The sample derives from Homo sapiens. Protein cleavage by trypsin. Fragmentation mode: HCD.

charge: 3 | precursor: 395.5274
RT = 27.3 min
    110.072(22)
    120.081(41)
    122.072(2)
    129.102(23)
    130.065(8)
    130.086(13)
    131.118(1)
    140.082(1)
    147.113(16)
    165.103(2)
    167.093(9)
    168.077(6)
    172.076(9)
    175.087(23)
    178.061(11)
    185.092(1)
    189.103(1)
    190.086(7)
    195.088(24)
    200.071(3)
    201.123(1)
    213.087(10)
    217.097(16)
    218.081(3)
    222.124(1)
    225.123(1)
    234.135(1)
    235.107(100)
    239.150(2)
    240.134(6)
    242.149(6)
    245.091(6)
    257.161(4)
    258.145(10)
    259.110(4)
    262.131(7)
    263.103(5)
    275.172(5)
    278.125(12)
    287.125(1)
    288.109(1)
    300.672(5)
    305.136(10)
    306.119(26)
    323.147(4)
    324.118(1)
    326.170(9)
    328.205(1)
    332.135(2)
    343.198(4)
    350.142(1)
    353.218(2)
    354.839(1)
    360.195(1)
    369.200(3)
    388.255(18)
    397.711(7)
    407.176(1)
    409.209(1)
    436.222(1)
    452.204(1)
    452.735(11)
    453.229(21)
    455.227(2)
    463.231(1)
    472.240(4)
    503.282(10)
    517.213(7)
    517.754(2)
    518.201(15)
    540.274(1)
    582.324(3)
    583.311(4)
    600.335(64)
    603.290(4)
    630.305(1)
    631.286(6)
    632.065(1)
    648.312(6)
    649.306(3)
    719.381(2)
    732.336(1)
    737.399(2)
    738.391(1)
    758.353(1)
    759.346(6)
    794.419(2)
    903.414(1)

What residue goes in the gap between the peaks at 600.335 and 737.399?
Gap of 137.064 observed, consistent with residue mass 137.059 for histidine (H).

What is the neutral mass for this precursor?
By the relation M = (m/z − 1.00728) × 3, M is 1183.560 Da.

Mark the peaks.
y1 +K	147.113
y2 +Q	275.172
y3 +L	388.255
y4 +D	503.282
y5 +P	600.335
y5++	300.672
y6 +H	737.399
y6++	369.200
y7 +G	794.419
y7++	397.711
b2 +DF	263.103
y1-H2O	129.102
y1-NH3	130.086
y2-H2O	257.161
y2-NH3	258.145
y5-H2O	582.324
y5-NH3	583.311
y6-H2O	719.381
y6-H2O++	360.195
y8-H2O++	452.735
y8-NH3++	453.229
b2-H2O	245.091
a2	235.107
internal-GH-CO	167.093
internal-PD-CO	185.092
internal-GH	195.088
internal-PD	213.087
internal-LQ	242.149
internal-QGH	323.147
internal-PDL	326.170
internal-HPDL	463.231
imm. H	110.072
imm. F	120.081

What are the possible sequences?
DFQGHPDLQK
Confidence: confident, 99%
Competing matches: n/a

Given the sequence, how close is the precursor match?
Referenced to the computed m/z of 395.5280, the error is -1.5 ppm.